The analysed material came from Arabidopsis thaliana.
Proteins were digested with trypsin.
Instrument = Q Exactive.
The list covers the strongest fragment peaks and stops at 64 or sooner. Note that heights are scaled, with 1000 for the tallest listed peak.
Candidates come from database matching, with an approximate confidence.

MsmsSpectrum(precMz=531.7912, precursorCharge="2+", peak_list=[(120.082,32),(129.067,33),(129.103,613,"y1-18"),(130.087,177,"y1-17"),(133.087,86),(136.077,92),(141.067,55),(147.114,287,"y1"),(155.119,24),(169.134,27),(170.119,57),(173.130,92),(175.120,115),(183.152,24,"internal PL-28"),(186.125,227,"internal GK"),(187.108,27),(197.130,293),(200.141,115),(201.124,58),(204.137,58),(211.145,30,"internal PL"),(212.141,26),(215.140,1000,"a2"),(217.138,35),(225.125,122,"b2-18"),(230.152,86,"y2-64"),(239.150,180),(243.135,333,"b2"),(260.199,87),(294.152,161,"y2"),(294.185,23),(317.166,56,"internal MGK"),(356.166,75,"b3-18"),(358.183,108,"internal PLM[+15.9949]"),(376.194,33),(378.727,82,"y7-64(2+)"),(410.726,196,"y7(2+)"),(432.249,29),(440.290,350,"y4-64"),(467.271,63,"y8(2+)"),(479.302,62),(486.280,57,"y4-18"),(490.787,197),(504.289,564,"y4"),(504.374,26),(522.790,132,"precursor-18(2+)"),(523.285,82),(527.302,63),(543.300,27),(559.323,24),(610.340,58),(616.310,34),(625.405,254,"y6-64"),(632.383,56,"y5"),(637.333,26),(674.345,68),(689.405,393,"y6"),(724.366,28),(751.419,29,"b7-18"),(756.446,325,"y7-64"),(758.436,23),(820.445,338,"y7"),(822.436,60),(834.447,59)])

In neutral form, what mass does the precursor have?
1061.568 Da = 2 × (m/z − 1.00728).

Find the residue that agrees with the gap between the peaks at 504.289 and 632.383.
Here the gap is 128.094, a match for lysine (K) with its residue mass of 128.095.

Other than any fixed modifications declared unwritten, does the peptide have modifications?
Yes. Mods: oxidation on M8.

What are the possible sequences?
ELMGKPLM[+15.9949]K - very high, 99%

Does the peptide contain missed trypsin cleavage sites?
None.